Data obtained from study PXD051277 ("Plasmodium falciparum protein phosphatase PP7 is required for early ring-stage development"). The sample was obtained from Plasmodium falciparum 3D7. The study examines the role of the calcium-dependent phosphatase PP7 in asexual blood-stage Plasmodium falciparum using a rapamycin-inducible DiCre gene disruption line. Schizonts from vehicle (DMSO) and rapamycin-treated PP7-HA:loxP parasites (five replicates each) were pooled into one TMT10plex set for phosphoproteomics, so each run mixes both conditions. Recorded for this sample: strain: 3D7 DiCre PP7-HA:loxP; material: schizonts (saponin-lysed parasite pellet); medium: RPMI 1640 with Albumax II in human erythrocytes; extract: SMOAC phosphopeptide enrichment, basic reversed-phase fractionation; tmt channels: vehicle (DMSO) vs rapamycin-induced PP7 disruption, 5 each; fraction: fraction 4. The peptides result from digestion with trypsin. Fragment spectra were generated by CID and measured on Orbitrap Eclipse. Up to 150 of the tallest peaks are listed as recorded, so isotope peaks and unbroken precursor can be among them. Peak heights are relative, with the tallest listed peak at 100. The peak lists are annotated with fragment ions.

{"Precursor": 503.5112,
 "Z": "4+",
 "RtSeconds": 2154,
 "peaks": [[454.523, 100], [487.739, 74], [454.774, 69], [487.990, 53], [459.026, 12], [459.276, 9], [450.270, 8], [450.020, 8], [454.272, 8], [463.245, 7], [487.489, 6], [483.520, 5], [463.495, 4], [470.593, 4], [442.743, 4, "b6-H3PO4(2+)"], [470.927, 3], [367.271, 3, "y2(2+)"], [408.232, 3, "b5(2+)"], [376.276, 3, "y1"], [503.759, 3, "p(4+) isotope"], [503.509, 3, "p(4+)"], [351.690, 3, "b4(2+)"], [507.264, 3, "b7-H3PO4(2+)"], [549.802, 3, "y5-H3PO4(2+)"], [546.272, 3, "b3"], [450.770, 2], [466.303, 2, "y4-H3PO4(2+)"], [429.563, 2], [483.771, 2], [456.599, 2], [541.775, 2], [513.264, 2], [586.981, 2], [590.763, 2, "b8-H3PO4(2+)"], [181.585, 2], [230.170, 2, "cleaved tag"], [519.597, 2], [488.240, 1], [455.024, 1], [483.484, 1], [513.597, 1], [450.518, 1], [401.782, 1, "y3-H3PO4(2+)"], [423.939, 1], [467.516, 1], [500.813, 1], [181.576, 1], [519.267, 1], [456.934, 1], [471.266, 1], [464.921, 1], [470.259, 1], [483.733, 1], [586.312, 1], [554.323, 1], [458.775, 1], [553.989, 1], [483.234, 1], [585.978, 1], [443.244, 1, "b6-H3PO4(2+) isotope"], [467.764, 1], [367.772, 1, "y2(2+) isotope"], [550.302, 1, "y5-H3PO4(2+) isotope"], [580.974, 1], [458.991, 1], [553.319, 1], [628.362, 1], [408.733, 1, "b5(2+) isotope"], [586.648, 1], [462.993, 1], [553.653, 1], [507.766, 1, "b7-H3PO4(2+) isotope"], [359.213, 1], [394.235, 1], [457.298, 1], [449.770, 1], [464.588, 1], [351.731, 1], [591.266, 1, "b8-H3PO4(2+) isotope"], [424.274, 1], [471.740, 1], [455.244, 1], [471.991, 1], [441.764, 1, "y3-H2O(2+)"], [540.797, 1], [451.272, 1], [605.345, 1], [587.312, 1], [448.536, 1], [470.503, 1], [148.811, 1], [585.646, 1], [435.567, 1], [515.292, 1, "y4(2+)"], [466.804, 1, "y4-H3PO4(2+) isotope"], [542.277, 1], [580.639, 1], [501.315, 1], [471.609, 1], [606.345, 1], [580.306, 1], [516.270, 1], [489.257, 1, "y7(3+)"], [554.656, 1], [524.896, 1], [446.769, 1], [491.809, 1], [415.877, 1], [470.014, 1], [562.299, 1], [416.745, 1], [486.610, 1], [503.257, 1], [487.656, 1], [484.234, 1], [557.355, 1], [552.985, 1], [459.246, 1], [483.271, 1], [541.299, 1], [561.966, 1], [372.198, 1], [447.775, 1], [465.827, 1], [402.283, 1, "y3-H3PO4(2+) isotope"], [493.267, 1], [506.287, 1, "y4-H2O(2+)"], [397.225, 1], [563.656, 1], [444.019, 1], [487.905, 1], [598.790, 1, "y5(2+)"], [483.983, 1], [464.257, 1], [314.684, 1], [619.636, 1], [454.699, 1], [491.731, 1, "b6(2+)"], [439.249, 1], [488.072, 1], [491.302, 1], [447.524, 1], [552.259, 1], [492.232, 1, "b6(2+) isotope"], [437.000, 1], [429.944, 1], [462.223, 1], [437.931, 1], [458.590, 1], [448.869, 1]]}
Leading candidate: [+229.1629]-SNDRLS[+79.9663]ES[+79.9663]K[+229.1629]K[+229.1629]
Estimated probability: 90%
Alternatives: none
Modifications: a TMT 6/10/11-plex tag on the N-terminus, phosphorylation on S6, phosphorylation on S8, a TMT 6/10/11-plex tag on K9 and a TMT 6/10/11-plex tag on K10
Monoisotopic mass: 2010.0157 Da
Precursor mass error: +0.0 ppm
Share of listed intensity explained: 9%
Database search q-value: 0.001
Observed mass: 2010.016 Da
Residues the ladder does not order: S1-D3, E7-S8